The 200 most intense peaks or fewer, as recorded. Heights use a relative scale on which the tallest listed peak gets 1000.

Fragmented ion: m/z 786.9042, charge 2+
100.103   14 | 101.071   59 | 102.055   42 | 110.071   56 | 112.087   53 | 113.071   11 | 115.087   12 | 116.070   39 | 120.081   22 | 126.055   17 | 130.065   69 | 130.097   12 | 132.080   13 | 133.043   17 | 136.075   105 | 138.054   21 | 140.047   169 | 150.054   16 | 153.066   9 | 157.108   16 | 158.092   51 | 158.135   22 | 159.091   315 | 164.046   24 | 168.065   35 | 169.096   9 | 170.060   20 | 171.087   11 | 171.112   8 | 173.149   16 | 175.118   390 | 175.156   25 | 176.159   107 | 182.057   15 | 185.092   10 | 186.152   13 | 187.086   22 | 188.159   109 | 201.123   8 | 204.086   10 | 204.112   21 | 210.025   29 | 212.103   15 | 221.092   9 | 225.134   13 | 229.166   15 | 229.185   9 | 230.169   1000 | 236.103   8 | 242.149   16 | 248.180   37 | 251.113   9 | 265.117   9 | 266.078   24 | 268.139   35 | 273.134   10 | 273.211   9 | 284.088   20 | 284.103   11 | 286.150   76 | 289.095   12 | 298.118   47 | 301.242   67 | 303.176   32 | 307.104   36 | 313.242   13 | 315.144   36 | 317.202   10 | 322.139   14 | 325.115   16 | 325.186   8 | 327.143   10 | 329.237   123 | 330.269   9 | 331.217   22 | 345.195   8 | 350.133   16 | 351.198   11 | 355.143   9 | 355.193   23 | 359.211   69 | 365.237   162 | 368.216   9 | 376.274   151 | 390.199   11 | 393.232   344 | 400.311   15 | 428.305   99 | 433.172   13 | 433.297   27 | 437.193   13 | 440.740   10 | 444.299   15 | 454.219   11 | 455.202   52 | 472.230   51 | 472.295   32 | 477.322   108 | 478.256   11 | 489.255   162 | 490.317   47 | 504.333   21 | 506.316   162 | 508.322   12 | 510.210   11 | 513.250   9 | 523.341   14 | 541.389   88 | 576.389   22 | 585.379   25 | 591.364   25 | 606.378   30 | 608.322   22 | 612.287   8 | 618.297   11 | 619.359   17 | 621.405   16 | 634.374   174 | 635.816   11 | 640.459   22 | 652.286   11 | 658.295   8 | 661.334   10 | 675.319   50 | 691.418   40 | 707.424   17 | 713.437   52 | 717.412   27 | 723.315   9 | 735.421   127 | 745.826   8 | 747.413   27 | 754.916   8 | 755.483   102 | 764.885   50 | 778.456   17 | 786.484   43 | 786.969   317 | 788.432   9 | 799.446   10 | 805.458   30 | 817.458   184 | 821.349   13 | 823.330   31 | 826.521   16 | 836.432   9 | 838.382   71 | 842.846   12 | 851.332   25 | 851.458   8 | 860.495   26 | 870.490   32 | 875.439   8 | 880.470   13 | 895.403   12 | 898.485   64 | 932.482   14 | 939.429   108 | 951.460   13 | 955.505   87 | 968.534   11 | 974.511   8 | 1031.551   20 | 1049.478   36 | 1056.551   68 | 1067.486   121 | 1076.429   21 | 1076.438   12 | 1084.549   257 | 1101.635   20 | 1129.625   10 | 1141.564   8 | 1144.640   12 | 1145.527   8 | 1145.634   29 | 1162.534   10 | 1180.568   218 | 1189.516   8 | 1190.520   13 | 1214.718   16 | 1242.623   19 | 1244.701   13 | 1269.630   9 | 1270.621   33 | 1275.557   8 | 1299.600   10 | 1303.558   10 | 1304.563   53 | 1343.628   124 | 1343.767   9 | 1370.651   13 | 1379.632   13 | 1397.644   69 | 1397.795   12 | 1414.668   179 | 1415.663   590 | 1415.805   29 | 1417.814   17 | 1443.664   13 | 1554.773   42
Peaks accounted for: 175.118 -> y_1 +R; 303.176 -> y_2 +Q; 489.255 -> y_3 +W; 618.297 -> y_4 +E; 675.319 -> y_5 +G; 838.382 -> y_6 +Y; 939.429 -> y_7 +T; 1067.486 -> y_8 +Q; 1180.568 -> y_9 +L; 393.232 -> b_1 +[TMT6plex]-Y; 506.316 -> b_2 +L; 634.374 -> b_3 +Q; 735.421 -> b_4 +T; 898.485 -> b_5 +Y; 955.505 -> b_6 +G; 1084.549 -> b_7 +E; 1270.621 -> b_8 +W; 157.108 -> y_1-18; 158.092 -> y_1-17; 286.150 -> y_2-17; 472.230 -> y_3-17; 658.295 -> y_5-17; 821.349 -> y_6-17; 1049.478 -> y_8-18; 717.412 -> b_4-18; 880.470 -> b_5-18; 365.237 -> a_1; 606.378 -> a_3; 707.424 -> a_4; 870.490 -> a_5; 1056.551 -> a_7; 1242.623 -> a_8; 322.139 -> internal-TYG; 350.133 -> internal-YGE; 101.071 -> immonium Q; 102.055 -> immonium E; 112.087 -> immonium R-17; 136.075 -> immonium Y; 159.091 -> immonium W; 230.169 -> whole tag
Interpretation: [TMT6plex]-YLQTYGEWQR
P(correct): 99%
PTMs: a TMT 6/10/11-plex tag on the N-terminus
Calculated monoisotopic mass: 1571.7935 Da
Precursor error: +0.2 ppm
Intensity explained: 47%
Backbone bonds with an ion: 9 of 9
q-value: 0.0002
Protein's organism: Nematostella vectensis
Order not shown by the fragments: none

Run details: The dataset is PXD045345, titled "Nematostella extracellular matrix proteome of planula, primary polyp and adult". The sample was prepared from Nematostella vectensis. Experimental condition: material: decellularized mesoglea (extracellular matrix). The digestion used trypsin. Spectra were acquired on Q Exactive.